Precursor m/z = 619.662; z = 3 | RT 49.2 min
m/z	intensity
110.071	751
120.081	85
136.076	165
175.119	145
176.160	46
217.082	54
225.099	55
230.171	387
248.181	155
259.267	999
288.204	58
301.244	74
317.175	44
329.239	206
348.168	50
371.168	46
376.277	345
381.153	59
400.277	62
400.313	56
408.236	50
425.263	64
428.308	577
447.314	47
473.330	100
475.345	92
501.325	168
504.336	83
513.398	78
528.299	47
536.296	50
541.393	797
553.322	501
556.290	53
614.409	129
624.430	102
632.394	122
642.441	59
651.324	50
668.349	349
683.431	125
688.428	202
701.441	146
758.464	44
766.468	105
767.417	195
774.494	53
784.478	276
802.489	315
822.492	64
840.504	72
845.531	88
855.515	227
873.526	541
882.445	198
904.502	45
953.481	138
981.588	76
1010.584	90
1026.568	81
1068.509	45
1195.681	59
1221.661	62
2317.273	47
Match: [TMT6plex]-VVIM[Oxidation]TDADVDGAHIR 99%
Mods: a TMT 6/10/11-plex tag on the N-terminus and oxidation on M4
Molecular formula: C76[13C]4H134N21[15N]O26S
Share of listed intensity explained: 51%
Backbone bonds with an ion: 13 of 14
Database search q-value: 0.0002
Source protein: DNA gyrase subunit B (gyrB, P05652)
Protein's organism: Bacillus subtilis
Stretches of unproven order: G11-A12
What each peak is: {"175.119": "y1", "288.204": "y2", "425.263": "y3", "553.322": "y5", "668.349": "y6", "767.417": "y7", "882.445": "y8", "953.481": "y9", "1068.509": "y10", "329.239": "b1", "428.308": "b2", "541.393": "b3", "688.428": "b4", "904.502": "b6", "408.236": "y3-NH3", "536.296": "y5-NH3", "651.324": "y6-NH3", "624.430": "b4-CH4SO", "840.504": "b6-CH4SO", "1026.568": "b8-CH4SO", "301.244": "a1", "400.313": "a2", "513.398": "a3", "217.082": "internal TD", "381.153": "internal DGAH", "110.071": "imm. H", "230.171": "cleaved tag"}

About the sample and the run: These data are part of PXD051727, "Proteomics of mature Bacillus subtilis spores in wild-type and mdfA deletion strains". The sample was sourced from Bacillus subtilis PY79. Conditions of this sample: strain: PY79; material: mature spores; extract: high pH reversed-phase peptide fraction; fraction: 2. The protease here was trypsin. MS instrument: Orbitrap Fusion.